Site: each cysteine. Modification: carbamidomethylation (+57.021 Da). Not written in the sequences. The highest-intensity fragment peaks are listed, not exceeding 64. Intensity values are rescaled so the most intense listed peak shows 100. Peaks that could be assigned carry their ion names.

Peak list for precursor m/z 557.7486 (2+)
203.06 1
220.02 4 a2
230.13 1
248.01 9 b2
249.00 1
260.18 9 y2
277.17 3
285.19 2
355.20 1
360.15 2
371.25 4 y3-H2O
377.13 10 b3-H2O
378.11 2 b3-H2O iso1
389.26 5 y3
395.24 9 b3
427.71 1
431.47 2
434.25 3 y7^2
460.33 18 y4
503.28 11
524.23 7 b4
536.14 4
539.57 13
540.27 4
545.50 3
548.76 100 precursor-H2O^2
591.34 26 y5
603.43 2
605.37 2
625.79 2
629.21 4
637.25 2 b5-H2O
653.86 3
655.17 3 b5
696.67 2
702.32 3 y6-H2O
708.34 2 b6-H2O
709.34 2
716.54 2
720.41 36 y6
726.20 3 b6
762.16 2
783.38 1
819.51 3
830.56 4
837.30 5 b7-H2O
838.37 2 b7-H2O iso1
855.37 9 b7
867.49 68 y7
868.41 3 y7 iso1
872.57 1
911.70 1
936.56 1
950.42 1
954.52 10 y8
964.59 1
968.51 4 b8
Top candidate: CSFEMAELK
Est. probability: 99%
Modified residues: only the fixed ones; Elemental formula: C47H75N11O16S2; Monoisotopic mass: 1113.4835 Da; Precursor mass error: -0.7 ppm; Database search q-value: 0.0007; Protein: Aspartate carbamoyltransferase catalytic subunit (pyrB, A6QGA1); Location: 53-61

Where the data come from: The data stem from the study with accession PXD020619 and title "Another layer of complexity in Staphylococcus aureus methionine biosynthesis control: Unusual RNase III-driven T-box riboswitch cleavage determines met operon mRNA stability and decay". The sample was prepared from Staphylococcus aureus subsp. aureus str. Newman. Recorded for this sample: strain: Newman; material: cells; medium: chemically defined medium without methionine; treatment: methionine addition after methionine deprivation; dose: 10 mM methionine. The protein sample was treated with trypsin for digestion. MS2 resolution: low (0.5 m/z tolerance).